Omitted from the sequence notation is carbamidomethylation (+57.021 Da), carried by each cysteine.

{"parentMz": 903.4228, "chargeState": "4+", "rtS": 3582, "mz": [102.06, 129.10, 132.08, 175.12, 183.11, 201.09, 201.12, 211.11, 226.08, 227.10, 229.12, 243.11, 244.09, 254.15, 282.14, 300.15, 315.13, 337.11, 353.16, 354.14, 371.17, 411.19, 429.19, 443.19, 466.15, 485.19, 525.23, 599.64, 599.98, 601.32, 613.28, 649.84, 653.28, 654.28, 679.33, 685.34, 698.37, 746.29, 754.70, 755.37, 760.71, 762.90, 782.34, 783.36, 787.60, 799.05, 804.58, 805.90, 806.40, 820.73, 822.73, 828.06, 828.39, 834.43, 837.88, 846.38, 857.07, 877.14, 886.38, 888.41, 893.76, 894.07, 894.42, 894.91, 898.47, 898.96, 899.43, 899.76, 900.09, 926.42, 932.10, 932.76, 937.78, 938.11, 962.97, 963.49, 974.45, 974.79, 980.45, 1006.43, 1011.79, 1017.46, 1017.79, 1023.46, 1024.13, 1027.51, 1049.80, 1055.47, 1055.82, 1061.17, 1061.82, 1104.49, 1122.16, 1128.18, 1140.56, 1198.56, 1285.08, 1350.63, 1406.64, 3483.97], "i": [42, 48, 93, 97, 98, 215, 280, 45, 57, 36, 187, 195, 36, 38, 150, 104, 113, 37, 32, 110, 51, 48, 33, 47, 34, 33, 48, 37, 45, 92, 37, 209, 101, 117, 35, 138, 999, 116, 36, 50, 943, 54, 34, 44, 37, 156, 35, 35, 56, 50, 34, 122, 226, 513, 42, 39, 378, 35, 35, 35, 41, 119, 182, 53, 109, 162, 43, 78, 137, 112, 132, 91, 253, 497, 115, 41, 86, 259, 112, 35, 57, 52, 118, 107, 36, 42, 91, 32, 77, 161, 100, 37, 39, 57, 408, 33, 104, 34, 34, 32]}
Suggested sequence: EVAENQQNQSSDPEEEKGSQPPPAAESQSSLRR selected as M+1
Conf.: 0.80
Also possible: EVAENQQN[Deamidated]QSSDPEEEKGSQPPPAAESQSSLRR, probability 0.05
Protein's organism: Homo sapiens
Peak assignments under the best match: 102.06 is a1 | 175.12 is y1 | 201.09 is internal-AE | 201.12 is a2 | 211.11 is b2-H2O | 226.08 is internal-EN-H2O | 227.10 is internal-PE | 229.12 is b2 | 243.11 is internal-NQ | 244.09 is internal-EN | 282.14 is b3-H2O | 300.15 is b3 | 315.13 is internal-AEN | 371.17 is internal-NQQ | 411.19 is b4-H2O | 429.19 is b4 | 443.19 is internal-AENQ | 485.19 is internal-PEEE | 525.23 is b5-H2O | 601.32 is y11²⁺ | 613.28 is internal-PEEEK | 649.84 is y12²⁺ | 653.28 is b6-H2O | 654.28 is b6-NH3 | 685.34 is y19³⁺ | 698.37 is y13²⁺ | 760.71 is y21³⁺ | 782.34 is b7-NH3 | 799.05 is y22³⁺ | 828.06 is y23³⁺ | 828.39 is y23³⁺ isotope | 834.43 is y16²⁺ | 857.07 is y24³⁺ | 898.47 is y17²⁺ | 899.76 is y25³⁺ | 937.78 is y26³⁺ | 938.11 is y26³⁺ isotope | 980.45 is y27³⁺ | 1023.46 is b9-H2O | 1027.51 is y19²⁺ | 1061.17 is y29³⁺ | 1140.56 is y21²⁺

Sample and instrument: Taxonomy: Homo sapiens. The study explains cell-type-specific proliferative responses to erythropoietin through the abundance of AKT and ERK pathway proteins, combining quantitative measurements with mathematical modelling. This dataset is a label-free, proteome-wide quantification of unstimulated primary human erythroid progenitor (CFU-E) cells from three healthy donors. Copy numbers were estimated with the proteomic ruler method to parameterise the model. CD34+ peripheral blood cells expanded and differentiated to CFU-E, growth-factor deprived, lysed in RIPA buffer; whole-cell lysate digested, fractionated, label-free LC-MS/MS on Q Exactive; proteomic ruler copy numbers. For digestion, trypsin was used. Dissociation method: HCD.